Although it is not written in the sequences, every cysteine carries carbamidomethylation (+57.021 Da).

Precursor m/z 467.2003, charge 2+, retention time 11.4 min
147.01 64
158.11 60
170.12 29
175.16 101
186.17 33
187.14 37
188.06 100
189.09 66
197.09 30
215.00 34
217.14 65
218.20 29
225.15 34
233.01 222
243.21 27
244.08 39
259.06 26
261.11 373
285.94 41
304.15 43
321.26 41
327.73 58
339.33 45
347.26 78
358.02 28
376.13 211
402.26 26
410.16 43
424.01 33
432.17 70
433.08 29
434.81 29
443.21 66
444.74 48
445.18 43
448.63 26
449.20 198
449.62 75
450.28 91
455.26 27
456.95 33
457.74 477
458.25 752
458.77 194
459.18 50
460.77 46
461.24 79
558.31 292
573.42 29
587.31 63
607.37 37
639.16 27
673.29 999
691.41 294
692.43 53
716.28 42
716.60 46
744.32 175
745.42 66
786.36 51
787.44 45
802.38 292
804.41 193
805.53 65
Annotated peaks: 347.26 y3 +AEK; 461.24 y4 +N; 558.31 y5 +P; 673.29 y6 +D; 802.38 y7 +E; 261.11 b2 +ME; 376.13 b3 +D; 587.31 b5 +PN; 443.21 y4-H2O; 358.02 b3-H2O; 455.26 b4-H2O; 233.01 a2; 445.18 a4; 458.25 p-H2O++
Shortlist:
  MEDPNAEK	very strong, 99%
PTMs: none; Chemical formula: C37H60N10O16S; Precursor mass error: -5.2 ppm; Matched intensity: 49%; Cleavages seen: 5 of 7; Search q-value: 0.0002; Organism: Prymnesium parvum; Order taken from the database: A6-K8

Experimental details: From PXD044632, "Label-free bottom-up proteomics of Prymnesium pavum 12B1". Sample species: Prymnesium parvum. Recorded for this sample: strain: 12B1; material: lyophilized cell pellet; extract: tryptic peptides (urea/SDS lysate). The proteins had been digested by trypsin. Spectra from Orbitrap Fusion, fragmentation method CID. Fragment m/z values are accurate only to about 0.5.